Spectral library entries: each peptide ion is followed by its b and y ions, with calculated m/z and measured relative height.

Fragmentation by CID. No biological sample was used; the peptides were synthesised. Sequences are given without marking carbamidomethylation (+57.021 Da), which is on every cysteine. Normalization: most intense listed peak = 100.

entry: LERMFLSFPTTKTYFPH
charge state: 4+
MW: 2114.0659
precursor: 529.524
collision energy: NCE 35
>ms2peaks
m/z:156.077 y:1 ann:y1, m/z:200.121 y:1 ann:b3(2+), m/z:243.134 y:1 ann:b2
m/z:253.130 y:2 ann:y2, m/z:264.806 y:1 ann:y6(3+), m/z:265.641 y:1 ann:b4(2+)
m/z:282.134 y:1 ann:y4(2+), m/z:298.489 y:1 ann:y7(3+), m/z:332.658 y:1 ann:y5(2+)
m/z:339.176 y:2 ann:b5(2+), m/z:364.522 y:27 ann:y9(3+), m/z:395.718 y:12 ann:b6(2+)
m/z:396.706 y:2 ann:y6(2+), m/z:399.235 y:2 ann:b3, m/z:400.198 y:2 ann:y3
m/z:413.545 y:8 ann:y10(3+), m/z:439.234 y:5 ann:b7(2+), m/z:442.556 y:2 ann:y11(3+)
m/z:447.229 y:5 ann:y7(2+), m/z:480.250 y:5 ann:y12(3+), m/z:484.595 y:1 ann:b12(3+)
m/z:497.753 y:3 ann:y8(2+), m/z:512.768 y:10 ann:b8(2+), m/z:518.278 y:2 ann:b13(3+)
m/z:529.273 y:1 ann:y13(3+), m/z:546.280 y:100 ann:y9(2+), m/z:561.294 y:1 ann:b9(2+)
m/z:563.261 y:1 ann:y4, m/z:572.632 y:1 ann:b14(3+), m/z:611.818 y:2 ann:b10(2+)
m/z:619.814 y:20 ann:y10(2+), m/z:621.655 y:1 ann:b15(3+), m/z:624.987 y:7 ann:y15(3+)
m/z:662.342 y:3 ann:b11(2+), m/z:663.330 y:68 ann:y11(2+), m/z:664.309 y:14 ann:y5
m/z:677.344 y:9 ann:b5, m/z:719.872 y:12 ann:y12(2+), m/z:726.389 y:1 ann:b12(2+)
m/z:776.913 y:1 ann:b13(2+), m/z:790.428 y:4 ann:b6, m/z:792.404 y:1 ann:y6
m/z:793.406 y:2 ann:y13(2+), m/z:858.445 y:1 ann:b14(2+), m/z:858.926 y:1 ann:y14(2+)
m/z:877.460 y:5 ann:b7, m/z:893.452 y:5 ann:y7, m/z:931.979 y:1 ann:b15(2+)
m/z:980.505 y:1 ann:b16(2+), m/z:994.499 y:1 ann:y8, m/z:1001.498 y:1 ann:y16(2+)
m/z:1024.528 y:4 ann:b8, m/z:1091.552 y:1 ann:y9
//

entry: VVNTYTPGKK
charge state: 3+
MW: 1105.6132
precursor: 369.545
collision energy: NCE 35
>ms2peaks
m/z:138.108 y:1 ann:y2(2+), m/z:147.113 y:1 ann:y1, m/z:166.618 y:1 ann:y3(2+)
m/z:199.144 y:14 ann:b2, m/z:215.145 y:5 ann:y4(2+), m/z:265.668 y:1 ann:y5(2+)
m/z:275.208 y:2 ann:y2, m/z:313.187 y:1 ann:b3, m/z:332.229 y:1 ann:y3
m/z:347.200 y:1 ann:y6(2+), m/z:397.724 y:4 ann:y7(2+), m/z:414.235 y:1 ann:b4
m/z:429.282 y:12 ann:y4, m/z:454.745 y:100 ann:y8(2+), m/z:504.280 y:16 ann:y9(2+)
m/z:530.330 y:3 ann:y5, m/z:577.298 y:2 ann:b5, m/z:678.346 y:1 ann:b6
m/z:693.393 y:2 ann:y6, m/z:794.441 y:1 ann:y7, m/z:832.420 y:1 ann:b8
//

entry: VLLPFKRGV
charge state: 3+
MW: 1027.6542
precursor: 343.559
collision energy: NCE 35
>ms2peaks
m/z:118.086 y:1 ann:y1, m/z:175.108 y:1 ann:y2, m/z:213.160 y:100 ann:b2
m/z:230.156 y:1 ann:y4(2+), m/z:326.244 y:11 ann:b3, m/z:331.209 y:1 ann:y3
m/z:352.216 y:3 ann:y6(2+), m/z:408.758 y:33 ann:y7(2+), m/z:459.304 y:1 ann:y4
m/z:465.300 y:13 ann:y8(2+), m/z:570.365 y:1 ann:b5, m/z:606.372 y:1 ann:y5
m/z:703.425 y:1 ann:y6
//

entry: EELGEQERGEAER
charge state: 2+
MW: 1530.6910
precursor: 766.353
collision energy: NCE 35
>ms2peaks
m/z:304.162 y:1 ann:y2, m/z:359.186 y:7 ann:y6(2+), m/z:372.177 y:1 ann:b3
m/z:375.199 y:30 ann:y3, m/z:429.198 y:1 ann:b4, m/z:486.225 y:2 ann:b8(2+)
m/z:487.736 y:31 ann:y8(2+), m/z:504.241 y:6 ann:y4, m/z:552.257 y:8 ann:y9(2+)
m/z:558.241 y:2 ann:b5, m/z:561.263 y:25 ann:y5, m/z:579.257 y:2 ann:b10(2+)
m/z:580.768 y:10 ann:y10(2+), m/z:637.310 y:100 ann:y11(2+), m/z:686.299 y:6 ann:b6
m/z:701.831 y:31 ann:y12(2+), m/z:717.364 y:35 ann:y6, m/z:815.342 y:3 ann:b7
m/z:846.406 y:1 ann:y7, m/z:971.443 y:6 ann:b8, m/z:974.465 y:3 ann:y8
m/z:1028.464 y:2 ann:b9, m/z:1103.508 y:1 ann:y9, m/z:1157.507 y:30 ann:b10
m/z:1228.544 y:8 ann:b11, m/z:1273.613 y:1 ann:y11, m/z:1357.587 y:22 ann:b12
//

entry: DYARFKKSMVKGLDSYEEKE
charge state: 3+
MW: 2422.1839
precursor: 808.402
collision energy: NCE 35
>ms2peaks
m/z:276.155 y:4 ann:y2, m/z:279.098 y:1 ann:b2, m/z:327.156 y:2 ann:b5(2+)
m/z:349.156 y:1 ann:y5(2+), m/z:350.135 y:2 ann:b3, m/z:391.203 y:1 ann:b6(2+)
m/z:405.198 y:6 ann:y3, m/z:450.185 y:1 ann:y7(2+), m/z:455.251 y:2 ann:b7(2+)
m/z:506.236 y:4 ann:b4, m/z:534.241 y:6 ann:y4, m/z:535.238 y:1 ann:y9(2+)
m/z:564.287 y:10 ann:b9(2+), m/z:599.285 y:8 ann:y10(2+), m/z:613.821 y:35 ann:b10(2+)
m/z:653.304 y:1 ann:b5, m/z:677.869 y:48 ann:b11(2+), m/z:706.379 y:12 ann:b12(2+)
m/z:714.340 y:8 ann:y12(2+), m/z:757.856 y:10 ann:y13(2+), m/z:762.921 y:30 ann:b13(2+)
m/z:781.399 y:17 ann:b6, m/z:784.336 y:32 ann:y6, m/z:820.435 y:28 ann:b14(2+)
m/z:863.951 y:11 ann:b15(2+), m/z:885.951 y:5 ann:y15(2+), m/z:899.363 y:8 ann:y7
m/z:909.494 y:14 ann:b7, m/z:945.483 y:18 ann:b16(2+), m/z:959.485 y:35 ann:y16(2+)
m/z:996.526 y:7 ann:b8, m/z:1010.004 y:59 ann:b17(2+), m/z:1012.447 y:12 ann:y8
m/z:1037.536 y:3 ann:y17(2+), m/z:1069.468 y:26 ann:y9, m/z:1074.525 y:100 ann:b18(2+)
m/z:1127.567 y:6 ann:b9, m/z:1138.573 y:19 ann:b19(2+), m/z:1154.586 y:2 ann:y19(2+)
m/z:1197.563 y:7 ann:y10, m/z:1226.635 y:7 ann:b10, m/z:1296.632 y:2 ann:y11
m/z:1354.730 y:1 ann:b11, m/z:1411.751 y:1 ann:b12, m/z:1427.672 y:1 ann:y12
m/z:1514.704 y:1 ann:y13, m/z:1524.836 y:1 ann:b13, m/z:1642.799 y:1 ann:y14
//

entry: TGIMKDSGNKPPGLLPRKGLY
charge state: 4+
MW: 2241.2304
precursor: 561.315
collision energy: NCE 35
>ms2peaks
m/z:159.076 y:1 ann:b2, m/z:182.081 y:3 ann:y1, m/z:212.799 y:1 ann:y5(3+)
m/z:240.644 y:1 ann:y4(2+), m/z:245.150 y:1 ann:y6(3+), m/z:266.152 y:1 ann:b5(2+)
m/z:272.160 y:9 ann:b3, m/z:282.845 y:1 ann:y7(3+), m/z:295.165 y:1 ann:y2
m/z:320.539 y:1 ann:y8(3+), m/z:323.665 y:1 ann:b6(2+), m/z:339.547 y:1 ann:y9(3+)
m/z:344.843 y:1 ann:b10(3+), m/z:352.187 y:1 ann:y3, m/z:367.181 y:7 ann:b7(2+)
m/z:367.221 y:7 ann:y6(2+), m/z:371.897 y:2 ann:y10(3+), m/z:377.194 y:1 ann:b11(3+)
m/z:395.692 y:1 ann:b8(2+), m/z:403.201 y:3 ann:b4, m/z:409.545 y:1 ann:b12(3+)
m/z:423.763 y:4 ann:y7(2+), m/z:428.552 y:1 ann:b13(3+), m/z:446.947 y:3 ann:y12(3+)
m/z:452.713 y:2 ann:b9(2+), m/z:466.247 y:1 ann:b14(3+), m/z:480.282 y:3 ann:y4
m/z:480.305 y:3 ann:y8(2+), m/z:484.961 y:5 ann:y13(3+), m/z:508.816 y:7 ann:y9(2+)
m/z:516.761 y:5 ann:b10(2+), m/z:531.296 y:4 ann:b5, m/z:536.292 y:22 ann:b16(3+)
m/z:557.343 y:1 ann:y10(2+), m/z:565.287 y:2 ann:b11(2+), m/z:571.321 y:8 ann:y16(3+)
m/z:588.326 y:1 ann:b17(3+), m/z:605.869 y:100 ann:y11(2+), m/z:636.383 y:2 ann:y5
m/z:642.324 y:6 ann:b13(2+), m/z:646.323 y:50 ann:b6, m/z:650.031 y:2 ann:b19(3+)
m/z:669.916 y:5 ann:y12(2+), m/z:698.866 y:16 ann:b14(2+), m/z:726.938 y:3 ann:y13(2+)
m/z:733.355 y:46 ann:b7, m/z:733.436 y:46 ann:y6, m/z:755.408 y:9 ann:b15(2+)
m/z:755.449 y:9 ann:y14(2+), m/z:790.376 y:4 ann:b8, m/z:798.965 y:6 ann:y15(2+)
m/z:846.520 y:5 ann:y7, m/z:856.478 y:18 ann:y16(2+), m/z:881.985 y:1 ann:b17(2+)
m/z:904.419 y:11 ann:b9, m/z:920.526 y:3 ann:y17(2+), m/z:946.033 y:1 ann:b18(2+)
m/z:959.604 y:1 ann:y8, m/z:974.543 y:1 ann:b19(2+), m/z:986.046 y:1 ann:y18(2+)
m/z:1016.625 y:3 ann:y9, m/z:1032.514 y:8 ann:b10, m/z:1113.678 y:2 ann:y10
m/z:1129.567 y:1 ann:b11, m/z:1210.731 y:1 ann:y11, m/z:1283.641 y:1 ann:b13
m/z:1509.809 y:1 ann:b15, m/z:1509.890 y:1 ann:y14
//

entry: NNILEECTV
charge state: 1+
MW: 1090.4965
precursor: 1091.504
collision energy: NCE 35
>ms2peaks
m/z:342.177 y:20 ann:b3, m/z:379.165 y:4 ann:y3, m/z:455.261 y:20 ann:b4
m/z:508.207 y:7 ann:y4, m/z:584.304 y:47 ann:b5, m/z:637.250 y:27 ann:y5
m/z:713.346 y:100 ann:b6, m/z:750.334 y:54 ann:y6, m/z:863.418 y:22 ann:y7
m/z:873.377 y:89 ann:b7, m/z:974.425 y:97 ann:b8, m/z:977.461 y:7 ann:y8
//

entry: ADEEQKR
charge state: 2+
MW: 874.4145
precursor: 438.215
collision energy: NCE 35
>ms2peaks
m/z:175.119 y:17 ann:y1, m/z:187.071 y:16 ann:b2, m/z:280.661 y:3 ann:y4(2+)
m/z:303.214 y:14 ann:y2, m/z:316.114 y:15 ann:b3, m/z:345.182 y:100 ann:y5(2+)
m/z:351.159 y:3 ann:b6(2+), m/z:402.696 y:45 ann:y6(2+), m/z:431.272 y:44 ann:y3
m/z:445.157 y:3 ann:b4, m/z:560.315 y:29 ann:y4, m/z:573.215 y:1 ann:b5
m/z:689.358 y:9 ann:y5, m/z:804.385 y:3 ann:y6
//

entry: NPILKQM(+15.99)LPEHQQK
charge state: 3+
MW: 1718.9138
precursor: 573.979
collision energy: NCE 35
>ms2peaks
m/z:202.119 y:1 ann:y3(2+), m/z:212.103 y:6 ann:b2, m/z:270.648 y:6 ann:y4(2+)
m/z:275.171 y:2 ann:y2, m/z:325.187 y:20 ann:b3, m/z:335.169 y:1 ann:y5(2+)
m/z:383.696 y:23 ann:y6(2+), m/z:403.230 y:4 ann:y3, m/z:421.234 y:13 ann:b7(2+)
m/z:438.271 y:12 ann:b4, m/z:440.238 y:7 ann:y7(2+), m/z:477.776 y:9 ann:b8(2+)
m/z:513.755 y:10 ann:y8(2+), m/z:526.302 y:7 ann:b9(2+), m/z:540.289 y:14 ann:y4
m/z:566.366 y:47 ann:b5, m/z:577.785 y:6 ann:y9(2+), m/z:590.823 y:1 ann:b10(2+)
m/z:641.832 y:51 ann:y10(2+), m/z:659.353 y:7 ann:b11(2+), m/z:669.331 y:5 ann:y5
m/z:694.425 y:5 ann:b6, m/z:698.374 y:100 ann:y11(2+), m/z:723.382 y:12 ann:b12(2+)
m/z:754.916 y:52 ann:y12(2+), m/z:766.384 y:83 ann:y6, m/z:787.411 y:15 ann:b13(2+)
m/z:803.443 y:13 ann:y13(2+), m/z:841.460 y:3 ann:b7, m/z:879.468 y:4 ann:y7
m/z:954.544 y:7 ann:b8, m/z:1026.504 y:1 ann:y8, m/z:1051.597 y:1 ann:b9
m/z:1154.562 y:1 ann:y9, m/z:1180.639 y:1 ann:b10, m/z:1282.657 y:1 ann:y10
//

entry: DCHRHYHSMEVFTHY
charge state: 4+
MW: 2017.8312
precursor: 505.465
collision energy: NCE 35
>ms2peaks
m/z:160.074 y:1 ann:y2(2+), m/z:182.081 y:3 ann:y1, m/z:190.413 y:1 ann:b4(3+)
m/z:207.066 y:1 ann:b3(2+), m/z:210.598 y:1 ann:y3(2+), m/z:236.099 y:1 ann:b5(3+)
m/z:276.065 y:1 ann:b2, m/z:284.132 y:1 ann:y4(2+), m/z:290.454 y:1 ann:b6(3+)
m/z:319.140 y:8 ann:y2, m/z:336.140 y:1 ann:b7(3+), m/z:353.646 y:1 ann:b5(2+)
m/z:384.171 y:8 ann:y9(3+), m/z:398.187 y:1 ann:y6(2+), m/z:413.124 y:1 ann:b3
m/z:420.188 y:16 ann:y3, m/z:435.177 y:1 ann:b6(2+), m/z:438.525 y:2 ann:y10(3+)
m/z:463.707 y:3 ann:y7(2+), m/z:484.212 y:2 ann:y11(3+), m/z:503.707 y:1 ann:b7(2+)
m/z:507.223 y:1 ann:y8(2+), m/z:536.245 y:2 ann:y12(3+), m/z:547.223 y:18 ann:b8(2+)
m/z:567.256 y:57 ann:y4, m/z:567.573 y:57 ann:b13(3+), m/z:569.225 y:6 ann:b4
m/z:575.753 y:3 ann:y9(2+), m/z:581.932 y:9 ann:y13(3+), m/z:612.743 y:8 ann:b9(2+)
m/z:657.285 y:1 ann:y10(2+), m/z:666.325 y:23 ann:y5, m/z:677.264 y:100 ann:b10(2+)
m/z:706.284 y:2 ann:b5, m/z:725.814 y:1 ann:y11(2+), m/z:726.798 y:33 ann:b11(2+)
m/z:795.367 y:18 ann:y6, m/z:800.333 y:4 ann:b12(2+), m/z:850.856 y:3 ann:b13(2+)
m/z:869.347 y:2 ann:b6, m/z:872.394 y:1 ann:y13(2+), m/z:919.386 y:1 ann:b14(2+)
m/z:926.408 y:1 ann:y7, m/z:952.409 y:1 ann:y14(2+), m/z:1006.406 y:1 ann:b7
m/z:1013.440 y:1 ann:y8, m/z:1093.438 y:1 ann:b8, m/z:1150.499 y:1 ann:y9
m/z:1224.479 y:1 ann:b9, m/z:1353.521 y:1 ann:b10
//

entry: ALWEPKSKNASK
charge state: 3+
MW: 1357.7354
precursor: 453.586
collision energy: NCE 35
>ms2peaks
m/z:147.113 y:1 ann:y1, m/z:185.128 y:8 ann:b2, m/z:210.116 y:1 ann:y4(2+)
m/z:234.145 y:1 ann:y2, m/z:274.164 y:1 ann:y5(2+), m/z:305.182 y:1 ann:y3
m/z:317.680 y:1 ann:y6(2+), m/z:363.203 y:1 ann:b6(2+), m/z:371.208 y:1 ann:b3
m/z:381.727 y:1 ann:y7(2+), m/z:406.719 y:1 ann:b7(2+), m/z:419.225 y:1 ann:y4
m/z:430.253 y:17 ann:y8(2+), m/z:470.766 y:1 ann:b8(2+), m/z:494.775 y:3 ann:y9(2+)
m/z:500.250 y:1 ann:b4, m/z:547.320 y:1 ann:y5, m/z:563.306 y:1 ann:b10(2+)
m/z:587.814 y:100 ann:y10(2+), m/z:597.303 y:1 ann:b5, m/z:606.822 y:1 ann:b11(2+)
m/z:634.352 y:1 ann:y6, m/z:644.356 y:4 ann:y11(2+), m/z:725.398 y:1 ann:b6
m/z:762.447 y:1 ann:y7, m/z:812.430 y:1 ann:b7, m/z:859.500 y:2 ann:y8
m/z:940.525 y:1 ann:b8, m/z:988.542 y:1 ann:y9
//

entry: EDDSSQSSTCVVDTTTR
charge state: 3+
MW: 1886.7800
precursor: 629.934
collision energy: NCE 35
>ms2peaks
m/z:245.077 y:2 ann:b2, m/z:276.167 y:3 ann:y2, m/z:360.104 y:2 ann:b3
m/z:377.214 y:10 ann:y3, m/z:396.217 y:6 ann:y7(2+), m/z:447.136 y:3 ann:b4
m/z:476.232 y:15 ann:y8(2+), m/z:478.262 y:14 ann:y4, m/z:526.756 y:19 ann:y9(2+)
m/z:534.168 y:8 ann:b5, m/z:570.272 y:35 ann:y10(2+), m/z:593.289 y:100 ann:y5
m/z:613.788 y:89 ann:y11(2+), m/z:662.226 y:23 ann:b6, m/z:677.817 y:37 ann:y12(2+)
m/z:692.357 y:54 ann:y6, m/z:721.333 y:31 ann:y13(2+), m/z:749.258 y:16 ann:b7
m/z:764.849 y:11 ann:y14(2+), m/z:791.426 y:14 ann:y7, m/z:822.362 y:28 ann:y15(2+)
m/z:836.290 y:5 ann:b8, m/z:937.338 y:5 ann:b9, m/z:951.456 y:9 ann:y8
m/z:1052.504 y:1 ann:y9, m/z:1097.369 y:13 ann:b10, m/z:1196.437 y:23 ann:b11
//